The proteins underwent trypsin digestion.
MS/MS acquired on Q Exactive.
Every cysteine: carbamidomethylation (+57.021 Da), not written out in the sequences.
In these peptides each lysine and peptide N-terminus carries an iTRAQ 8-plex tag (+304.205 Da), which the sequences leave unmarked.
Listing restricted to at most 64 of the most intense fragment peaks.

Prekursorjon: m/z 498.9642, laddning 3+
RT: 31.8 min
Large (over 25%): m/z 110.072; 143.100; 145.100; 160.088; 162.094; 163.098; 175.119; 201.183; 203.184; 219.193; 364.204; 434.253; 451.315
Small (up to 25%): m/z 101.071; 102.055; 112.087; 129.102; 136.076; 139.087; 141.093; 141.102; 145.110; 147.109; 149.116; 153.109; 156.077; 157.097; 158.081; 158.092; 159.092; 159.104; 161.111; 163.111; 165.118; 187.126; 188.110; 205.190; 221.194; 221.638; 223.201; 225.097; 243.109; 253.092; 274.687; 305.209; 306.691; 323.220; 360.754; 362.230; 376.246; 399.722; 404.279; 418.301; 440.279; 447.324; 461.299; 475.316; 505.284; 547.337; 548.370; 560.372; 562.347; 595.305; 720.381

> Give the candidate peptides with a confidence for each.
#1 GIHDAFVK | almost certain

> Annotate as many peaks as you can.
110.072	Imm-H
451.315	y1
364.204	b4^2
362.230	b1
305.209	intact tag
475.316	b2
306.691	b3^2
447.324	a2
399.722	b5^2

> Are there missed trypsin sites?
None.